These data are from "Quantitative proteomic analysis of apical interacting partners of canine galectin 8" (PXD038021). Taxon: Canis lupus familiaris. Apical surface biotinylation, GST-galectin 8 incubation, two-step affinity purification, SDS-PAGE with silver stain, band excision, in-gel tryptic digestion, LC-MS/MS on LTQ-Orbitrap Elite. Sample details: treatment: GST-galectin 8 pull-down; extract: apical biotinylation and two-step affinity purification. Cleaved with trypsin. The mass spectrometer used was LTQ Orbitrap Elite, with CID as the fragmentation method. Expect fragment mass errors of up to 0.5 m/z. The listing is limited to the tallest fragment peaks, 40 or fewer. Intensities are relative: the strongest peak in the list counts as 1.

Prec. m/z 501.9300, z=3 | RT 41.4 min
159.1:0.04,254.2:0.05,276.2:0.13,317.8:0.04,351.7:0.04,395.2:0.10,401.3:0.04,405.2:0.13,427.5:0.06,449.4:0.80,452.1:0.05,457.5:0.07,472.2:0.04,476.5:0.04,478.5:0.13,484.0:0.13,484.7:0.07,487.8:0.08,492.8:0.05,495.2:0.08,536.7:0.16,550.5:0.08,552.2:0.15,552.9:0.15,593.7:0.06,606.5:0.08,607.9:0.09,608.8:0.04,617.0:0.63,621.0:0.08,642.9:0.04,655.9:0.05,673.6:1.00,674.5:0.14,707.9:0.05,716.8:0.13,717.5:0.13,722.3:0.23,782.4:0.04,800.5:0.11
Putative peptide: ASLENSLREVETR - very strong
Modifications: none
Elemental formula: C61H106N20O24
Monoisotopic mass: 1502.7689 Da
Precursor error: -0.5 ppm
Matched intensity: 65%
Cleavages seen: 9 of 12
Observed mass: 1502.768 Da
Assigned peaks: 673.6 -> y11^2, 449.4 -> y11^3, 617.0 -> y10^2, 552.2 -> y9^2, 276.2 -> y2, 716.8 -> y12^2, 478.5 -> y12^3, 405.2 -> y3, 395.2 -> y6^2, 607.9 -> y10-H2O^2, 495.2 -> y8^2, 550.5 -> b10^2, 452.1 -> y7^2, 254.2 -> b3-H2O, 401.3 -> b4, 159.1 -> b2